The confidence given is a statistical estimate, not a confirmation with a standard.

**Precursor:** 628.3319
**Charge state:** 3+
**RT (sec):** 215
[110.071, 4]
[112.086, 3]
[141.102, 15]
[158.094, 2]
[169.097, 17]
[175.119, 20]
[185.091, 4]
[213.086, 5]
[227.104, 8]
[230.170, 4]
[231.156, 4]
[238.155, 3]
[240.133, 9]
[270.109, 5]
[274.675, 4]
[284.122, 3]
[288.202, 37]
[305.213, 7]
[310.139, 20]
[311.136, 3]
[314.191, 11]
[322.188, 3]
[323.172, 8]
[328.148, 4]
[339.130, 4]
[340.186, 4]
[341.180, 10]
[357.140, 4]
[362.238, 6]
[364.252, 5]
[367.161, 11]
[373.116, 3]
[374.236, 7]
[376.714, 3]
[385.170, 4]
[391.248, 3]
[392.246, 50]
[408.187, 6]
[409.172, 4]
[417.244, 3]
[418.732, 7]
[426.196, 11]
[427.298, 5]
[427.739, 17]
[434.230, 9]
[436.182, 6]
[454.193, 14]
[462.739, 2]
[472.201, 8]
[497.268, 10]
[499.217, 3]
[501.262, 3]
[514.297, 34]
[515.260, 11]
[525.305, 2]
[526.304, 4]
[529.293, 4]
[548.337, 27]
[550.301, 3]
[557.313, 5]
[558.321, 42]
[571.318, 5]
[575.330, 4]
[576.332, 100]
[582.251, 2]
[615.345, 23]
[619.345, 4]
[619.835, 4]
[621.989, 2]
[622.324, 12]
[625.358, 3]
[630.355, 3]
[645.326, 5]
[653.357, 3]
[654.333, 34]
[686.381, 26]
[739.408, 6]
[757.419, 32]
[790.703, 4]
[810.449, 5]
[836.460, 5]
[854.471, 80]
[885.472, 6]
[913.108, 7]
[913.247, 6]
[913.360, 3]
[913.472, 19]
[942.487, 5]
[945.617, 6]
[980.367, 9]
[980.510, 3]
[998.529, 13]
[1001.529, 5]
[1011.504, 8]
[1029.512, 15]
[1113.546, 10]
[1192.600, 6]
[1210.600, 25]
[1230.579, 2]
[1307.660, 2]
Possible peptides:
1. [+304.2071]-SPSPPDGSPAATPEIR 99%
Modified residues: a TMTpro tag on the N-terminus | Elemental formula: C75[13C]7H132N20[15N]2O28 | Share of listed intensity explained: 76% | Bonds covered: 14 of 15 | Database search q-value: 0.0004 | Protein match: Myc box-dependent-interacting protein 1 (BIN1, O00499) | Location: 296-311 | Taxon: Homo sapiens | Order not fixed by the main ion series: P2-S3
What each peak is:
  175.119 y1
  288.202 y2
  417.244 y3
  514.297 y4
  615.345 y5
  686.381 y6
  757.419 y7
  854.471 y8
  427.739 y8^2
  998.529 y10
  1113.546 y11
  1210.600 y12
  1307.660 y13
  654.333 y13^2
  392.246 b1
  576.332 b3
  885.472 b6
  942.487 b7
  1029.512 b8
  158.094 y1-NH3
  497.268 y4-NH3
  739.408 y7-H2O
  836.460 y8-H2O
  418.732 y8-H2O^2
  462.739 y9-NH3^2
  980.510 y10-H2O
  1192.600 y12-H2O
  645.326 y13-H2O^2
  558.321 b3-H2O
  1011.504 b8-H2O
  364.252 a1
  548.337 a3
  622.324 p-H2O^3
  141.102 int. PA-CO
  169.097 int. PA
  185.091 int. PS
  213.086 int. PD
  227.104 int. PE
  240.133 int. PAA
  270.109 int. PDG
  310.139 int. PPD
  328.148 int. TPE
  340.186 int. PEI
  341.180 int. PAAT
  357.140 int. PDGS
  367.161 int. PPDG
  454.193 int. PPDGS
  112.086 imm R-NH3
  305.213 tag ion

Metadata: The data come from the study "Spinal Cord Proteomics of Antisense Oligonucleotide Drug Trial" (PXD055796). organism=Homo sapiens. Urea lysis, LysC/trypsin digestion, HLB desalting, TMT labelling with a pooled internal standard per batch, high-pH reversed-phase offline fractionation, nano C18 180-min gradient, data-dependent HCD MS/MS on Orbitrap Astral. Sample conditions: run type: fraction series; material: spinal cord tissue; extract: high-pH reversed-phase peptide fraction; fraction: 49. Proteolysis was carried out with trypsin. The peptide ions were fragmented by HCD; the mass spectrometer was Orbitrap Astral.